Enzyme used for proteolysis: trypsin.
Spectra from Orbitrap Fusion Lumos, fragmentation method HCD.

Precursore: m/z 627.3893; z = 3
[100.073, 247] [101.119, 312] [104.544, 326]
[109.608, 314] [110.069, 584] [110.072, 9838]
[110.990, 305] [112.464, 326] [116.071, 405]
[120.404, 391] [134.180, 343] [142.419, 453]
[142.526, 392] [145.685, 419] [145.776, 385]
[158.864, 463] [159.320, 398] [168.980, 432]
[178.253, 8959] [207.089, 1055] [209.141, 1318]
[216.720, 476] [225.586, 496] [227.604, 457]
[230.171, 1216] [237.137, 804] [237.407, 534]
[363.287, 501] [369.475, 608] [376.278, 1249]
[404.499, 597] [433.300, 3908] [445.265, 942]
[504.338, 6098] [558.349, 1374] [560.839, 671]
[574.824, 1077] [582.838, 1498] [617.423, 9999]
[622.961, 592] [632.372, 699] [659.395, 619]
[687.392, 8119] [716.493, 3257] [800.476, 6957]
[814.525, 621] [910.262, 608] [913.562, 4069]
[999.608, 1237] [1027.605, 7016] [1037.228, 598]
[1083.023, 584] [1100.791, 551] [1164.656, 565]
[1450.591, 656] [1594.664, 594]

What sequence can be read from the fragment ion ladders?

The neutral mass calculated from the precursor m/z 627.3893 and charge 3+ is 1879.146 Da.

y ions read from the C-terminal end; the starting point is water plus a proton (19.018):
y1 376.278: +357.260 = K(+229.16)
y2 433.300: +57.022 = G
y3 504.338: +71.038 = A
y4 617.423: +113.085 = L/I
y5 716.493: +99.070 = V
Remainder from the last y ion to MH+: 1163.66 = an unassigned stretch

b ladder, starting at 1.007 for a proton, read from the N-terminus:
b2 445.265: +444.258 = a gap that could be N + T, or Q + S, after taking off the terminal +229.16
b3 558.349: +113.084 = L/I
b4 687.392: +129.043 = E
b5 800.476: +113.084 = L/I
b6 913.562: +113.086 = L/I
b7 1027.605: +114.043 = N
b8 1164.656: +137.051 = H

Sequence with mass gaps: [gap 444.258]LELLNHVLAGK[+229.1629]. I and L are not distinguished.

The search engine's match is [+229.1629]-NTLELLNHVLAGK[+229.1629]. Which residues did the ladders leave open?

444.258 Da is [+229.1629]-NT, whose residues add up to 444.254.
Its calculated mass is 1879.130 Da, and the precursor gives 1879.146.

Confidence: confident, 99%
Marked peaks: 110.072 (imm. H), 209.141 (int. HV-CO), 230.171 (tag ion), 237.137 (int. HV), 376.278 (y1+), 433.300 (y2+), 445.265 (b2+), 504.338 (y3+), 558.349 (b3+), 582.838 (b8++), 617.423 (y4+), 632.372 (b9++), 659.395 (a4+), 687.392 (b4+), 716.493 (y5+), 800.476 (b5+), 913.562 (b6+), 999.608 (a7+), 1027.605 (b7+), 1164.656 (b8+)